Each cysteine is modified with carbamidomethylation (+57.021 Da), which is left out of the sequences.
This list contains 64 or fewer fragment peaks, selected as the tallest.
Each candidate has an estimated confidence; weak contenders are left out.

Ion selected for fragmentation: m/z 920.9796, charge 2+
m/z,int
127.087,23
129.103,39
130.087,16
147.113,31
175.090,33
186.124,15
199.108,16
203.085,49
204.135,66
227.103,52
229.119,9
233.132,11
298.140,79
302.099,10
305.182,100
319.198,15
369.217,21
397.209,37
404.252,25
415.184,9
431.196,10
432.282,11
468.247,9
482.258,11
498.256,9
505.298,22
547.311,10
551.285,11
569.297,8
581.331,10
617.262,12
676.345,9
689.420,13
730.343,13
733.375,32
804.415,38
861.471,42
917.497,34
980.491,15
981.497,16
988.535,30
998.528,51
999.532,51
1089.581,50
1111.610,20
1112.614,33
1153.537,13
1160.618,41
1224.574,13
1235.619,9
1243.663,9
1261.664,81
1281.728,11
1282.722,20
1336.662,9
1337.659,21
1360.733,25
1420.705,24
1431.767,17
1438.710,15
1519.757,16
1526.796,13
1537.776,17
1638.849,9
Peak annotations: 129.103 -> y1-H2O | 130.087 -> y1-NH3 | 147.113 -> y1 | 175.090 -> a2 | 186.124 -> y2-H2O | 203.085 -> b2 | 204.135 -> y2 | 302.099 -> internal DEG | 305.182 -> y3 | 404.252 -> y4 | 415.184 -> internal LDEG | 431.196 -> b4 | 505.298 -> y5 | 547.311 -> y11-H2O^2+ | 617.262 -> b6 | 689.420 -> y7 | 730.343 -> b7 | 861.471 -> y9 | 980.491 -> b9 | 981.497 -> y10-NH3 | 998.528 -> y10 | 999.532 -> y10 isotope | 1111.610 -> y11 | 1281.728 -> y13 | 1336.662 -> b13
Interpretation: AMLDEGLLHGDALTVTGK [almost certain]
Chemical formula: C79H133N21O27S
Theoretical neutral mass: 1839.9400 Da
Error: +2.5 ppm
Cleavages seen: 13 of 17
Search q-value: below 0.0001
Another precursor seems to contribute: LAPEAVTATALAGEDITAK (2+), giving 319.198 -> y3 | 432.282 -> y4 | 482.258 -> b5 | 581.331 -> b6 | 733.375 -> y7 | 804.415 -> y8 | 917.497 -> y9 | 988.535 -> y10 | 1089.581 -> y11 | 1160.618 -> y12 | 1261.664 -> y13 | 1360.733 -> y14 | 1431.767 -> y15

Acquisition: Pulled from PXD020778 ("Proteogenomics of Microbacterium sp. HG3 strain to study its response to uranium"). The sample under study is from Microbacterium sp. The sample: strain: HG3. Enzyme: trypsin. The peptides were measured on Q Exactive HF.